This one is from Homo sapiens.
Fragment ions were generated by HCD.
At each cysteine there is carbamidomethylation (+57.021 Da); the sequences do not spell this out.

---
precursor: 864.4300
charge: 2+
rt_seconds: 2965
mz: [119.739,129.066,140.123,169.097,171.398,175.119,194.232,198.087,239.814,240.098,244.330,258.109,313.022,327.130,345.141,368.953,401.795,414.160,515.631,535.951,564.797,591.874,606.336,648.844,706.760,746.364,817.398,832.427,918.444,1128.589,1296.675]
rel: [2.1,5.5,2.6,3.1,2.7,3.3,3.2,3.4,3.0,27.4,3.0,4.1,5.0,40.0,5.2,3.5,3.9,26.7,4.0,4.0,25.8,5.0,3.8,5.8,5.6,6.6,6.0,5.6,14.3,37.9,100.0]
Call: [+42.0106]-SQSSPAPLTAAEEELR (0.99)
Modifications: acetylation on the N-terminus
Precursor mass error: +4.7 ppm
Explained intensity: 82%
Bond coverage: 8 of 15
From protein: Twinfilin-1 (TWF1, Q12792)
Species: Homo sapiens
Precursor neutral mass: 1726.845 Da
Fragment matches: int PA (169.097) | y1+ (175.119) | b2-H2O+ (240.098) | b2+ (258.109) | b3-H2O+ (327.130) | b3+ (345.141) | b4-H2O+ (414.160) | y10++ (564.797) | y12++ (648.844) | y6+ (746.364) | y7+ (817.398) | y8+ (918.444) | y10+ (1128.589) | y12+ (1296.675)